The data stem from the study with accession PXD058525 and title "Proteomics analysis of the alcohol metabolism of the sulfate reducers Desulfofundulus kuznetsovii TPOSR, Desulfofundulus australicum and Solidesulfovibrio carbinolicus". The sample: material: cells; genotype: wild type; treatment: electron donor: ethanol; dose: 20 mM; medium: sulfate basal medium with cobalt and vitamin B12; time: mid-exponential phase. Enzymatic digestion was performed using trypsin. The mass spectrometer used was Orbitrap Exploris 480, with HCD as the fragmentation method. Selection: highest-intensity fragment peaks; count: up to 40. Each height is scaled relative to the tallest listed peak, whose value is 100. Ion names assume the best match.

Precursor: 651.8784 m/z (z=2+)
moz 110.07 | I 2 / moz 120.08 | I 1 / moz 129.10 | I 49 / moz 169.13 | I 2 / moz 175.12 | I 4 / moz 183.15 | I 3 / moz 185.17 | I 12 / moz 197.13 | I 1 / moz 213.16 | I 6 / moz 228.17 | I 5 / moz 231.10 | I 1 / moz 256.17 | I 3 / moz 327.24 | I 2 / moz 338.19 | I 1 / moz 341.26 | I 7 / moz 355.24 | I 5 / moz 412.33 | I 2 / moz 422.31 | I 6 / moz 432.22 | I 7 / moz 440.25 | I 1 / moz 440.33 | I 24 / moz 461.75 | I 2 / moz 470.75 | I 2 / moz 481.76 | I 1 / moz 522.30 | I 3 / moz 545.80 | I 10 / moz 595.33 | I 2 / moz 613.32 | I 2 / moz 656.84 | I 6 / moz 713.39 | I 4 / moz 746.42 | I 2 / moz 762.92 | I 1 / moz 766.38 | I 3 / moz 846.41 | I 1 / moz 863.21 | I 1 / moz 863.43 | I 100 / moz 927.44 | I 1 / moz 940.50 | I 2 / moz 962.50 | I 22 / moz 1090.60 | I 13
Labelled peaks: 175.12 is y1, 338.19 is y2, 522.30 is y4, 766.38 is y6, 863.43 is y7, 432.22 is y7^2+, 962.50 is y8, 481.76 is y8^2+, 1090.60 is y9, 545.80 is y9^2+, 595.33 is y10^2+, 213.16 is b2, 341.26 is b3, 440.33 is b4, 846.41 is y7-NH3, 422.31 is b4-H2O, 185.17 is a2, 412.33 is a4, 169.13 is int. VP-CO, 197.13 is int. VP, 228.17 is int. VK, 327.24 is int. VKV, 440.25 is int. KVPD
Peptide: LVKVPDEIAYR (99%)
Modified residues: none | Molecular formula: C60H99N15O17 | Precursor mass error: +6.1 ppm | Intensity explained: 73% | Bonds covered: 8 of 10 | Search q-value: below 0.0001 | Precursor neutral mass: 1301.742 Da | Residues whose order the peaks leave open: D6-E7, I8-A9